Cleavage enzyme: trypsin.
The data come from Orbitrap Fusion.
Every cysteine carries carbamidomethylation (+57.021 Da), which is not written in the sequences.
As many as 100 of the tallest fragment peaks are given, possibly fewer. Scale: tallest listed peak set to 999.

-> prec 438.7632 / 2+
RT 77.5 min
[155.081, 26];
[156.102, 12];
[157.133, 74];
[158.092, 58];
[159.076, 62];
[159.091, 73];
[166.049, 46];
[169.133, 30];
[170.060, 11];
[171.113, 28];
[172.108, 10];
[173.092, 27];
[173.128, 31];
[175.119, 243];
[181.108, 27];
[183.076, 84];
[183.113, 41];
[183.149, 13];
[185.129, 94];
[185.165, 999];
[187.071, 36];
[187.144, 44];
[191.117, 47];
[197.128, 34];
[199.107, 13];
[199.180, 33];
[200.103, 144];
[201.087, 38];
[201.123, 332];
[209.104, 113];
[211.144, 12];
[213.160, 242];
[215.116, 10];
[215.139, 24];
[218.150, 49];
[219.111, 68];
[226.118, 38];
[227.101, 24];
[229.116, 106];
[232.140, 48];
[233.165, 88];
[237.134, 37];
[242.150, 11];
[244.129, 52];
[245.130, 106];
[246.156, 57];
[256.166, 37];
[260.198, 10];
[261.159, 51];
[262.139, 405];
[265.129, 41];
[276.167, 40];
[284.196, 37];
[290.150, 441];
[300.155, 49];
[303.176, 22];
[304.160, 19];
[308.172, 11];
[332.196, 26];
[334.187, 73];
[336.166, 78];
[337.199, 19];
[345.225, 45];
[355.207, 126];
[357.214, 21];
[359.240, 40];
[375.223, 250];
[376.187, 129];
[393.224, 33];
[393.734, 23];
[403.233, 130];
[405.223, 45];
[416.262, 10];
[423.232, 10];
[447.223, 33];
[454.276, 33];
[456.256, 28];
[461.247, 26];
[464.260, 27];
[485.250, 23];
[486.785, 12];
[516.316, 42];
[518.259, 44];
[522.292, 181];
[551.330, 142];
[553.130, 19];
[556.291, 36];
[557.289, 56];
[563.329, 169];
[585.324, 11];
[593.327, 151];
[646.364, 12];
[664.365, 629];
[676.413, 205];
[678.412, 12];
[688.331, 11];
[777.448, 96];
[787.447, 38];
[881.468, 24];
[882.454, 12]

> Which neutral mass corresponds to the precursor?
875.512 Da, obtained as 2 × (m/z − 1.00728).

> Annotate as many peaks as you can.
a2	185.165
b2	213.160
y2-H2O	244.129
int IAA	256.166
y2	262.139
b3	284.196
int AAF	290.150
int AFL	332.196
y3-H2O	357.214
y3	375.223
int FLD	376.187
int IAAF	403.233
int AFLD	447.223
y4	522.292
y5	593.327
y6	664.365
y7	777.448

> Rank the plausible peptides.
VIAAFLDK
Confidence in the match: firm